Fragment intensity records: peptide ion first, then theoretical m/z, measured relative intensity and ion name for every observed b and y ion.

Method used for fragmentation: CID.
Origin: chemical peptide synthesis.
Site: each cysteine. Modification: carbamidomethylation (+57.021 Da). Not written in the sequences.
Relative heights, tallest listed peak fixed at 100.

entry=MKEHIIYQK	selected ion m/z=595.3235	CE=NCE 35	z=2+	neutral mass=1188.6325
260.143/21% b2,
275.171/8% y2,
276.163/2% y4^2+,
389.185/26% b3,
401.235/3% y6^2+,
438.235/44% y3,
458.241/3% b7^2+,
522.271/16% b8^2+,
526.244/20% b4,
529.803/35% y8^2+,
551.319/49% y4,
639.328/30% b5,
664.403/30% y5,
752.412/52% b6,
801.462/64% y6,
915.476/28% b7,
930.504/100% y7,
1043.534/41% b8,
1058.599/6% y8

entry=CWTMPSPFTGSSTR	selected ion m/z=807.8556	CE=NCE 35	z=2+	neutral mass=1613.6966
276.167/1% y2,
347.117/11% b2,
363.199/1% y3,
448.165/16% b3,
450.231/2% y4,
507.252/3% y5,
518.757/2% y10^2+,
579.205/8% b4,
584.277/2% y11^2+,
608.300/4% y6,
676.258/2% b5,
727.840/2% y13^2+,
763.290/4% b6,
852.421/10% y8,
939.453/3% y9,
1007.411/2% b8,
1036.506/100% y10,
1108.459/2% b9,
1167.546/14% y11,
1252.513/1% b11,
1268.594/16% y12,
1339.545/1% b12,
1440.592/2% b13

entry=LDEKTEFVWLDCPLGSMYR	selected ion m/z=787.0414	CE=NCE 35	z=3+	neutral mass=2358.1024
229.118/1% b2,
235.115/2% y3^2+,
243.632/1% b4^2+,
338.182/6% y2,
358.161/3% b3,
363.684/2% y6^2+,
412.210/11% y7^2+,
432.211/3% b7^2+,
469.223/8% y3,
481.745/3% b8^2+,
486.256/6% b4,
492.225/21% y8^2+,
549.739/6% y9^2+,
556.255/13% y4,
574.785/16% b9^2+,
587.304/9% b5,
606.281/18% y10^2+,
613.276/40% y5,
631.327/31% b10^2+,
688.840/31% b11^2+,
699.321/67% y11^2+,
716.346/17% b6,
726.360/15% y6,
748.855/23% y12^2+,
768.856/100% b12^2+,
817.382/8% b13^2+,
822.389/7% y13^2+,
823.413/75% y7,
863.415/14% b7,
873.924/13% b14^2+,
886.910/6% y14^2+,
902.435/14% b15^2+,
937.434/5% y15^2+,
945.951/8% b16^2+,
962.483/46% b8,
983.444/22% y8,
1001.482/11% y16^2+,
1011.471/9% b17^2+,
1066.003/9% y17^2+,
1093.003/5% b18^2+,
1098.471/43% y9,
1123.516/7% y18^2+,
1148.562/18% b9,
1211.555/7% y10,
1261.646/10% b10,
1376.673/10% b11,
1397.634/2% y11,
1536.704/5% b12

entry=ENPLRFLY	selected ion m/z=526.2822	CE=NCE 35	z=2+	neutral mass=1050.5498
182.081/84% y1,
244.093/26% b2,
295.165/12% y2,
341.146/1% b3,
356.213/25% y5^2+,
379.203/3% b6^2+,
404.739/51% y6^2+,
435.745/59% b7^2+,
442.234/17% y3,
454.230/7% b4,
461.761/6% y7^2+,
598.335/28% y4,
610.331/12% b5,
711.419/7% y5,
757.399/14% b6,
808.472/100% y6,
870.483/57% b7

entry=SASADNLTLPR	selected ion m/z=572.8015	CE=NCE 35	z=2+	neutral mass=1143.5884
175.119/4% y1,
246.108/3% b3,
272.172/100% y2,
317.146/2% b4,
385.256/61% y3,
414.732/3% y7^2+,
432.173/7% b5,
486.303/58% y4,
493.767/49% y9^2+,
529.285/8% y10^2+,
546.215/5% b6,
599.388/13% y5,
659.299/13% b7,
713.430/17% y6,
760.347/22% b8,
828.457/28% y7,
873.431/42% b9,
899.495/13% y8,
970.484/2% b10,
986.527/19% y9

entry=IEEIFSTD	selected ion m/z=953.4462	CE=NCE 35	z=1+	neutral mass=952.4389
372.177/29% b3,
469.193/19% y4,
485.261/27% b4,
582.277/15% y5,
632.329/100% b5,
711.320/9% y6,
719.361/39% b6,
820.409/46% b7,
840.362/3% y7

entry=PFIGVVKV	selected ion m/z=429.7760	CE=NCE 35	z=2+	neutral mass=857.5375
245.128/64% b2,
246.181/30% y2,
307.715/4% y6^2+,
345.250/14% y3,
358.213/28% b3,
371.237/38% b7^2+,
381.250/20% y7^2+,
415.234/26% b4,
444.318/6% y4,
501.340/54% y5,
514.302/28% b5,
613.371/54% b6,
614.424/100% y6,
741.466/38% b7,
761.492/18% y7

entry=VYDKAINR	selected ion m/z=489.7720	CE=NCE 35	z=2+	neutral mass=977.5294
175.119/10% y1,
263.139/16% b2,
289.162/10% y2,
301.193/16% y5^2+,
345.695/5% b6^2+,
358.706/48% y6^2+,
378.166/21% b3,
402.246/44% y3,
440.238/93% y7^2+,
473.283/100% y4,
506.261/8% b4,
577.298/11% b5,
601.378/41% y5,
690.382/7% b6,
716.405/95% y6,
804.425/5% b7,
879.468/6% y7

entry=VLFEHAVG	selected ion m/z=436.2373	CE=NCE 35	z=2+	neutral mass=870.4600
175.108/2% y2,
213.160/34% b2,
330.161/4% y6^2+,
349.187/4% b6^2+,
360.228/2% b3,
383.204/2% y4,
386.703/2% y7^2+,
398.721/69% b7^2+,
512.246/6% y5,
626.330/1% b5,
659.315/100% y6,
697.367/13% b6,
772.399/5% y7,
796.435/3% b7

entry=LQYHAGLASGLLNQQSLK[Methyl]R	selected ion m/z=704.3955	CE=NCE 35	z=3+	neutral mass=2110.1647
242.150/7% b2,
387.235/1% y6^2+,
405.213/4% b3,
444.257/2% y7^2+,
499.756/3% b10^2+,
500.799/2% y8^2+,
517.346/3% y4,
542.272/7% b4,
556.298/2% b11^2+,
557.341/2% y9^2+,
585.851/3% y10^2+,
612.840/8% b12^2+,
613.309/13% b5,
629.367/6% y11^2+,
645.404/3% y5,
664.886/9% y12^2+,
669.862/2% b13^2+,
670.331/6% b6,
721.428/7% y13^2+,
733.891/1% b14^2+,
749.939/56% y14^2+,
773.463/5% y6,
783.415/4% b7,
785.457/74% y15^2+,
854.452/59% b8,
887.506/4% y7,
897.979/4% b17^2+,
935.518/100% y17^2+,
969.034/3% b18^2+,
999.548/2% y18^2+,
1000.590/3% y8,
1111.589/2% b11,
1170.695/1% y10